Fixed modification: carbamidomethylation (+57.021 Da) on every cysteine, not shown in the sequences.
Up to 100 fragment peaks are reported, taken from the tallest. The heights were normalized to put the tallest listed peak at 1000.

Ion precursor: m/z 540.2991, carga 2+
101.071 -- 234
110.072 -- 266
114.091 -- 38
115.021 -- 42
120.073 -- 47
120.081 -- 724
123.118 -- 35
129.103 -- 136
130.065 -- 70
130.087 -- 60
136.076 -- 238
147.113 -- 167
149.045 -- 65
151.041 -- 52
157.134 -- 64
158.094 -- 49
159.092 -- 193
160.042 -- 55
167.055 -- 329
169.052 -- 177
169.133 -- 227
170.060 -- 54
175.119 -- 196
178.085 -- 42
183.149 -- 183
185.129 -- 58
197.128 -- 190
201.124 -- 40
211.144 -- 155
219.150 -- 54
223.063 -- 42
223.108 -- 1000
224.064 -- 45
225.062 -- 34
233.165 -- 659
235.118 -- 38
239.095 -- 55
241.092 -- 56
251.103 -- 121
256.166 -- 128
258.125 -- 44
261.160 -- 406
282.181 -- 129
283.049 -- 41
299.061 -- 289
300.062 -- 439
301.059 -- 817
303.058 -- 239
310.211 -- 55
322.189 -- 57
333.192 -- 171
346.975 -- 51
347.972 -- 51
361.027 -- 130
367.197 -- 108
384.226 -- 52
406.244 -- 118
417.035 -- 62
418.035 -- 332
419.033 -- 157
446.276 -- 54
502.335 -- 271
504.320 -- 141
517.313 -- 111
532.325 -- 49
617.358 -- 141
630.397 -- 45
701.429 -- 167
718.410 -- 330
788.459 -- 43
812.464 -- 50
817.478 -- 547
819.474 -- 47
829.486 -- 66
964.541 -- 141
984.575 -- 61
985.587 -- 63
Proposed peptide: SYQALALWK 99%
PTMs: none
Molecular formula: C52H78N12O13
Calculated monoisotopic mass: 1078.5811 Da
Precursor error: +2.3 ppm
Measured neutral mass: 1078.584 Da
Stretches of unproven order: S1-Y2
Ion assignments:
| m/z | ion |
|---|---|
| 223.108 | a2 |
| 136.076 | imm Y |
| 101.071 | imm Q |
| 159.092 | imm W |
| 333.192 | y2 |
| 701.429 | y6 |
| 147.113 | y1 |
| 129.103 | y1-H2O |
| 251.103 | b2 |
| 517.313 | y4 |
| 829.486 | y7 |
| 130.087 | y1-NH3 |
| 446.276 | y3 |
| 812.464 | y7-NH3 |
| 630.397 | y5 |

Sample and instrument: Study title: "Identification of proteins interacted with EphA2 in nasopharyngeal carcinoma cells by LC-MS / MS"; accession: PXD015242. Sample origin: Homo sapiens. Sample conditions: strain: 5-8F nasopharyngeal carcinoma cell line; material: cell lysate; health: nasopharyngeal carcinoma; extract: anti-EphA2 co-immunoprecipitate, SDS-PAGE in-gel tryptic digest. The sample was digested using trypsin. Instrument and fragmentation method: Q Exactive, HCD.